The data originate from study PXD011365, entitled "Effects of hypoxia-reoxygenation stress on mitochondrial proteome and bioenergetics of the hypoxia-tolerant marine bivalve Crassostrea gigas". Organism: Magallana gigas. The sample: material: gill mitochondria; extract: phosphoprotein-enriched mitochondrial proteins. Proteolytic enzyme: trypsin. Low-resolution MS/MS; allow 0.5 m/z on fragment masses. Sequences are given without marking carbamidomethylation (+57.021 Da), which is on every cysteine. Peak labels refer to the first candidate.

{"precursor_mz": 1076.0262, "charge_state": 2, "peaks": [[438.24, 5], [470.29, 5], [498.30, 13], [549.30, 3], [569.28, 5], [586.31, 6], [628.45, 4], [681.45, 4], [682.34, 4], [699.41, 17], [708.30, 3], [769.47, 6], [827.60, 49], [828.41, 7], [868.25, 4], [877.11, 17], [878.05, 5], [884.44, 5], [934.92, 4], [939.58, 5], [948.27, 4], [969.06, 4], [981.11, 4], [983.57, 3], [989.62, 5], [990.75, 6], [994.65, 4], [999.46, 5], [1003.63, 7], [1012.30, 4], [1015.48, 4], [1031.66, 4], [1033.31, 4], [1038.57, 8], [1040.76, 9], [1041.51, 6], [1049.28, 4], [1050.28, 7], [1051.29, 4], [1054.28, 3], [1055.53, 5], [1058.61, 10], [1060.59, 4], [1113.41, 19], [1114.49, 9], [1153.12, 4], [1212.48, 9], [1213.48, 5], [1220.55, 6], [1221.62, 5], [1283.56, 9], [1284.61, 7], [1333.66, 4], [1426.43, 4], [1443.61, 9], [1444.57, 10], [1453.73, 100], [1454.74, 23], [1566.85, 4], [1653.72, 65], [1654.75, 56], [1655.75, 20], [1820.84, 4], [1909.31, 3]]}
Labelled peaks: {"a5": 470.29, "b5": 498.30, "y5": 549.30, "b7": 708.30, "y7": 769.47, "y15(2+)": 827.60, "y16(2+)": 877.11, "y8": 884.44, "b9": 939.58, "y9": 999.46, "b10": 1038.57, "y10": 1113.41, "y10 iso1": 1114.49, "y11": 1212.48, "y11 iso1": 1213.48, "y12": 1283.56, "y12 iso1": 1284.61, "y13": 1443.61, "y13 iso1": 1444.57, "y15": 1653.72, "y15 iso1": 1654.75, "b17": 1820.84}
Putative IDs:
1) GLLDVPICAVNDDGYFASPK [99%]
Elemental formula: C96H147N23O31S
Backbone bonds with an ion: 11 of 19
Order taken from the database: G1-D4, P6-I7, G14-Y15, F16-A17, S18-K20